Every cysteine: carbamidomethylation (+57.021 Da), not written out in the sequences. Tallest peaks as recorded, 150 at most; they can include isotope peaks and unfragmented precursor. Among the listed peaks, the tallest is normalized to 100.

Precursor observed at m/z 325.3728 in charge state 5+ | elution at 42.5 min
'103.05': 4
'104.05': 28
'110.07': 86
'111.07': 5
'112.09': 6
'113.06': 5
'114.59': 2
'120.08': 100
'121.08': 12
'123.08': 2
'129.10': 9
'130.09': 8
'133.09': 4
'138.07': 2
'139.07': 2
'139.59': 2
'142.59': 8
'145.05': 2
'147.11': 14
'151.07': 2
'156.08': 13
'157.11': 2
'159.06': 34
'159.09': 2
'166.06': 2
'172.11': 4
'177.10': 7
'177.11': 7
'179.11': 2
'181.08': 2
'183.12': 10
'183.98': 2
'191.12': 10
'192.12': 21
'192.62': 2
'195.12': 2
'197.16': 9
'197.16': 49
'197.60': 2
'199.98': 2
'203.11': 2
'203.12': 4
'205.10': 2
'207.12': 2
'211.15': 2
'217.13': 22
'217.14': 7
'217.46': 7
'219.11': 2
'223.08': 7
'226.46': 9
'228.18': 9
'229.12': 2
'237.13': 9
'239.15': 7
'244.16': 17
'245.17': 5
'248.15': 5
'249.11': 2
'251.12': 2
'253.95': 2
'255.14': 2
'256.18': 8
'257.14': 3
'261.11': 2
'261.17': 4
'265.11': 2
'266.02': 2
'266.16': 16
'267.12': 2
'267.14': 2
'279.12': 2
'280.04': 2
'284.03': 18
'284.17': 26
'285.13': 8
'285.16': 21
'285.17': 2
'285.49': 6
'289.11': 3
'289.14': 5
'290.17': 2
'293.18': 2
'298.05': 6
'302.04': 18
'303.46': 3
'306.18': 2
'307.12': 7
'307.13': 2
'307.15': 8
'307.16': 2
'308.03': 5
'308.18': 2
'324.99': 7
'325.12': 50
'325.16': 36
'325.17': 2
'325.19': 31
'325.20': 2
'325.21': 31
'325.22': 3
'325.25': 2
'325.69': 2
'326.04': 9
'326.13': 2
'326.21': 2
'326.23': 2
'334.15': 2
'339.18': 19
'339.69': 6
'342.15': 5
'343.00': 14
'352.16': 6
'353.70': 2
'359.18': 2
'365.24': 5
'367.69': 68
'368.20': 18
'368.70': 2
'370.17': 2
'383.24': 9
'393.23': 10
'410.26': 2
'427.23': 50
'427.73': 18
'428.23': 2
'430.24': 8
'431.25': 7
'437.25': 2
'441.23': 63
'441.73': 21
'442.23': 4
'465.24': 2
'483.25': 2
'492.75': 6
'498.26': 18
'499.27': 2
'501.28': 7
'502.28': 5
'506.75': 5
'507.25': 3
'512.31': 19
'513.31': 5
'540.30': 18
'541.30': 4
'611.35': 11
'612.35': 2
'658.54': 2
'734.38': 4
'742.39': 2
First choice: RVHFHGFMLDVHK - very high, 99%
Mods: none
Formula: C75H111N23O16S
Precursor mass error: -1.5 ppm
Cleavages seen: 11 of 12
Protein: AFG1-like ATPase (AFG1L, Q8WV93)
Organism: Homo sapiens
Precursor neutral mass: 1621.828 Da
Fragment annotation:
mz,ion
104.05,Imm-M
110.07,Imm-H
111.07,Imm-H isotope
112.09,Imm-R-NH3
120.08,b2-NH3 2+
129.10,y1-H2O
130.09,y1-NH3
142.59,y2 2+
147.11,y1
177.10,internal GF-CO
192.12,y3 2+
192.62,y3 2+ isotope
205.10,internal GF
226.46,b5 3+
228.18,a2
229.12,internal LD
237.13,internal VH
239.15,b2-NH3
256.18,b2
257.14,internal HF-CO
266.16,y2-H2O
267.14,y2-NH3
284.17,y2
285.13,internal HF
285.17,y2 isotope
306.18,y5 2+
339.18,b5 2+
339.69,b5 2+ isotope
342.15,internal FHG
352.16,internal DVH
359.18,b6-NH3 2+
365.24,a3
367.69,b6 2+
368.20,b6 2+ isotope
368.70,b6 2+ 2nd isotope
383.24,y3
393.23,b3
441.23,b7 2+
441.73,b7 2+ isotope
442.23,b7 2+ 2nd isotope
465.24,internal LDVH
498.26,y4
499.27,y4 isotope
506.75,b8 2+
507.25,b8 2+ isotope
512.31,a4
513.31,a4 isotope
540.30,b4
541.30,b4 isotope
611.35,y5
612.35,y5 isotope
734.38,b6
742.39,y6

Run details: In terms of species, the sample is from Homo sapiens. Experimental condition: strain: HEK293; material: cells; method: SILAC labelling; fraction: 11. The proteins were cleaved with trypsin. These are HCD spectra.